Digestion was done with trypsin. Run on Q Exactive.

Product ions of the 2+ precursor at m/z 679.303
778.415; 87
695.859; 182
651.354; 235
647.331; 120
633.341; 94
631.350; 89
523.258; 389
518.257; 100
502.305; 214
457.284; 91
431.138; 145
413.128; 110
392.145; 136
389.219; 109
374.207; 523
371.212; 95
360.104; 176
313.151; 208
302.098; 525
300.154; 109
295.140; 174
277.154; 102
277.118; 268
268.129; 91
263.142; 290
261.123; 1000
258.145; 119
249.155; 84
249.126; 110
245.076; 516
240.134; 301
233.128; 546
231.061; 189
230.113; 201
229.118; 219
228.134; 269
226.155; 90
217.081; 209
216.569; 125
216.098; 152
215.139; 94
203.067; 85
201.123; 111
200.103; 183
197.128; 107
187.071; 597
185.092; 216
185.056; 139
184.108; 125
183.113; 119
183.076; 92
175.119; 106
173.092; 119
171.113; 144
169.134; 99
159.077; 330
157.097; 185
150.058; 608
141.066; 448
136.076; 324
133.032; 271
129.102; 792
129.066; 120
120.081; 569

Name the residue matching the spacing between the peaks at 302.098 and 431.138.
The gap comes to 129.040. The residue that fits is glutamate (E), residue mass 129.043.

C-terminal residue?
It is methionine (M).

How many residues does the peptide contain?
Length: 11 residues.

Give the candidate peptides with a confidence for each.
ADDEFEKPYLM
Estimated confidence: 99%
Alternatives: -

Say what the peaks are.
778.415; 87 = unknown
695.859; 182 = unknown
651.354; 235 = y5
647.331; 120 = unknown
633.341; 94 = unknown
631.350; 89 = unknown
523.258; 389 = y4
518.257; 100 = int EKPY
502.305; 214 = int KPYL
457.284; 91 = unknown
431.138; 145 = b4
413.128; 110 = b4-H2O
392.145; 136 = int DEF
389.219; 109 = int KPY
374.207; 523 = int PYL
371.212; 95 = unknown
360.104; 176 = int DDE
313.151; 208 = unknown
302.098; 525 = b3
300.154; 109 = unknown
295.140; 174 = unknown
277.154; 102 = unknown
277.118; 268 = unknown
268.129; 91 = unknown
263.142; 290 = y2
261.123; 1000 = unknown
258.145; 119 = unknown
249.155; 84 = unknown
249.126; 110 = unknown
245.076; 516 = unknown
240.134; 301 = unknown
233.128; 546 = unknown
231.061; 189 = unknown
230.113; 201 = unknown
229.118; 219 = unknown
228.134; 269 = unknown
226.155; 90 = unknown
217.081; 209 = unknown
216.569; 125 = unknown
216.098; 152 = unknown
215.139; 94 = unknown
203.067; 85 = unknown
201.123; 111 = unknown
200.103; 183 = unknown
197.128; 107 = unknown
187.071; 597 = b2
185.092; 216 = unknown
185.056; 139 = unknown
184.108; 125 = unknown
183.113; 119 = unknown
183.076; 92 = unknown
175.119; 106 = unknown
173.092; 119 = unknown
171.113; 144 = unknown
169.134; 99 = unknown
159.077; 330 = a2
157.097; 185 = unknown
150.058; 608 = y1
141.066; 448 = unknown
136.076; 324 = Imm-Y
133.032; 271 = unknown
129.102; 792 = unknown
129.066; 120 = unknown
120.081; 569 = Imm-F

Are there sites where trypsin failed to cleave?
None present.

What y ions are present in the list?
y1, y2, y4 and y5.